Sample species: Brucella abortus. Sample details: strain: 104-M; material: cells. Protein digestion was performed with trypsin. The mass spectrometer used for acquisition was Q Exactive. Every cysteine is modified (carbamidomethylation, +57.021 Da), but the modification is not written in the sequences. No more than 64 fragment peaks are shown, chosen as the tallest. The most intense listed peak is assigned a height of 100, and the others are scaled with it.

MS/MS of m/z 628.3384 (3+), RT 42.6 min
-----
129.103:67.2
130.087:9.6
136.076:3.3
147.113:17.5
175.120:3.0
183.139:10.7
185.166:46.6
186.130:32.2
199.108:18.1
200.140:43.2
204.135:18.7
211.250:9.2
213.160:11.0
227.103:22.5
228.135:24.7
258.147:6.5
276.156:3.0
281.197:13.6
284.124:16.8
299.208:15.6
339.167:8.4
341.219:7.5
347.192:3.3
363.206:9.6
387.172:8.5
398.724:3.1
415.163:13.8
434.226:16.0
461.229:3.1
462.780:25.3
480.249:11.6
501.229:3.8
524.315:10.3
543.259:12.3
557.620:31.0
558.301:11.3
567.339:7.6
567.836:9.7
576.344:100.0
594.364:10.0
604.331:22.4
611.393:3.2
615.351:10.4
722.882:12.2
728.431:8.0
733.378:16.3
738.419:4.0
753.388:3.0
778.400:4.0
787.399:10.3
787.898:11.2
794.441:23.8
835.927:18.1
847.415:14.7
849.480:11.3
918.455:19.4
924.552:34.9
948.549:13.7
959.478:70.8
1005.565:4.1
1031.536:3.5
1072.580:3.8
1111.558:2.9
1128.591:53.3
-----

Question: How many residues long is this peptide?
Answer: Length: 18 residues.

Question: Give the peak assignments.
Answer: 129.103 = y1-H2O, 1128.591 = y11, 185.166 = a2, 557.620 = y16 3+, 604.331 = y6, 918.455 = y9, 835.927 = y16 2+, 147.113 = y1, 284.124 = PEG internal, 733.378 = y7, 434.226 = y4, 847.415 = y8, 415.163 = PEGM internal, 543.259 = PEGMK internal, 722.882 = y14 2+, 787.898 = y15 2+ isotope, 213.160 = b2, 787.399 = y15 2+, 130.087 = y1-NH3, 258.147 = y2-H2O, 778.400 = y15-H2O 2+, 1031.536 = y10, 347.192 = y3, 276.156 = y2, 1111.558 = y11-NH3

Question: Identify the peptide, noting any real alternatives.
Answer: VIPEGMKPIANEGLSAEK, 99%